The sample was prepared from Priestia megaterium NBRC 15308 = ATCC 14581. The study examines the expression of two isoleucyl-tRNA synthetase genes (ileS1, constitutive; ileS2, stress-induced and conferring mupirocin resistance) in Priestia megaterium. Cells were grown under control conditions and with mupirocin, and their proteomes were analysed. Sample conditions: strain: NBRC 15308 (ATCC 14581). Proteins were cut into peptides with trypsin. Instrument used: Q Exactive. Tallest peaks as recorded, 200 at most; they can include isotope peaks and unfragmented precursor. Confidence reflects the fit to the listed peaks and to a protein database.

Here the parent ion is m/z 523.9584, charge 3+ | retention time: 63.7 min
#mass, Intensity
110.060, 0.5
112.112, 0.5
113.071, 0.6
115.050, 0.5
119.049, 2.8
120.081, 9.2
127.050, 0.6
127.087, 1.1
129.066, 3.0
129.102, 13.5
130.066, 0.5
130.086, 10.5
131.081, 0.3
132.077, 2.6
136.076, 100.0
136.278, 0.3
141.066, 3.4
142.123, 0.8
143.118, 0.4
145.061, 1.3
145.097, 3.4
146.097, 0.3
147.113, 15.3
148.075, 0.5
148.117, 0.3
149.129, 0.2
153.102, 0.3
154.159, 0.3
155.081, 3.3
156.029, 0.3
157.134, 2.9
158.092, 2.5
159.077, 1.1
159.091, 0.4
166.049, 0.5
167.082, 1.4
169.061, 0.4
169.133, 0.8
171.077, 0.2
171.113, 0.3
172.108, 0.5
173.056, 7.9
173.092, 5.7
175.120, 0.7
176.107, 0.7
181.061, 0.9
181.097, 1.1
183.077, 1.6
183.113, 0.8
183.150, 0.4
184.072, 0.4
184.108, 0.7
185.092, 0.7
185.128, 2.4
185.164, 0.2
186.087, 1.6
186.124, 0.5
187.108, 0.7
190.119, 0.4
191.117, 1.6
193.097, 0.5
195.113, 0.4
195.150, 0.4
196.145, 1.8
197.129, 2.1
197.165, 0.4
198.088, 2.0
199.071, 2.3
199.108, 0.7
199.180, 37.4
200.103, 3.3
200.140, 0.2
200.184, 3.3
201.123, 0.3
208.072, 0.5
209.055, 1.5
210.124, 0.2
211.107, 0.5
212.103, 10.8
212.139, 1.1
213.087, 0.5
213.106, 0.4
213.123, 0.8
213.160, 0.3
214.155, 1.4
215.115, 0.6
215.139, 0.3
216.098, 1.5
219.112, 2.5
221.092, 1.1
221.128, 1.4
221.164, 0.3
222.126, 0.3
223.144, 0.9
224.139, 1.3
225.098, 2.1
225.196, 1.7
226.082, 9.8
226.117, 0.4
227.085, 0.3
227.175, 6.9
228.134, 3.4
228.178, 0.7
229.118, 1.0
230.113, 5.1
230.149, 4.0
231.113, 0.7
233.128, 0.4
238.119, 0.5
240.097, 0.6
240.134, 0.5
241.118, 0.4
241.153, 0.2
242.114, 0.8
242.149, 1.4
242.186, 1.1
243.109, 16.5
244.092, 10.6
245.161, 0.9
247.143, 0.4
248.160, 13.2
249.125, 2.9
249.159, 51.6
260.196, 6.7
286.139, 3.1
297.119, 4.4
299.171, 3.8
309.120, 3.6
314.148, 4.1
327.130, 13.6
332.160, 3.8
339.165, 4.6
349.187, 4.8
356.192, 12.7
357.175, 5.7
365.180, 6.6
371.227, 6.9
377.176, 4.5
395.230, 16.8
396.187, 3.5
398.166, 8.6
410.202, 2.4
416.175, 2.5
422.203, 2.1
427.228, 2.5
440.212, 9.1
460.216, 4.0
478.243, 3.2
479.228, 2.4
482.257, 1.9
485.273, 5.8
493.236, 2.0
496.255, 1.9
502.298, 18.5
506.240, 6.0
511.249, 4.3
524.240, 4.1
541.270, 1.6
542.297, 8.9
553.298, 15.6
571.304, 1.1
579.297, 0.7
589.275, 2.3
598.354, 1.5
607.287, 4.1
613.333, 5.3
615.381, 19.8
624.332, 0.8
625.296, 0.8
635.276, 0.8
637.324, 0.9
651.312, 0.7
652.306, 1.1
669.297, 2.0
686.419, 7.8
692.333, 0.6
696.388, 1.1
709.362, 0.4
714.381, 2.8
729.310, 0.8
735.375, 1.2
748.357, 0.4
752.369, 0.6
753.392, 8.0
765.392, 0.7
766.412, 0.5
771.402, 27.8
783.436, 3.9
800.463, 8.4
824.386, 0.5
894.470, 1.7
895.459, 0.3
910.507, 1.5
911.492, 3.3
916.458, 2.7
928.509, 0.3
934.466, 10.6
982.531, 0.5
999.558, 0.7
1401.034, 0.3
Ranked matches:
1. IIDGATAQNALNQIK - 99%
Elemental formula: C67H116N20O23; Error: +0.7 ppm; Intensity explained: 33%; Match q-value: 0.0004; From protein: Dihydrolipoamide acetyltransferase component of pyruvate dehydrogenase complex (pdhC, A0A0B6AUJ8); Organism: Priestia megaterium; Order not fixed by the main ion series: D3-T6, A7-Q8, N12-Q13
Fragment assignments:
129.102: y1-H2O
130.086: y1-NH3
147.113: y1
148.117: y1 13C
199.180: a2
200.184: a2 13C
212.103: internal-GAT-H2O
213.106: internal-GAT-H2O 13C
227.175: b2
228.178: b2 13C
230.113: internal-GAT
242.186: y2-H2O
244.092: internal-DGA
260.196: y2
286.139: internal-IDG
299.171: internal-NAL
314.148: internal-AQN
356.192: internal-LNQ
357.175: internal-IDGA
371.227: y3-NH3
427.228: internal-QNAL
485.273: y4-NH3
502.298: y4
542.297: y10-NH3++
553.298: b6-H2O
571.304: b6
598.354: y5-NH3
615.381: y5
624.332: b7-H2O
686.419: y6
783.436: y7-NH3
800.463: y7
911.492: y8-NH3
982.531: y9-NH3
999.558: y9
Looks chimeric with: IYGTAFFTK [z=2] - y2 248.160, y3 395.230, y5 613.333, y6 714.381, y7 771.402, y8 934.466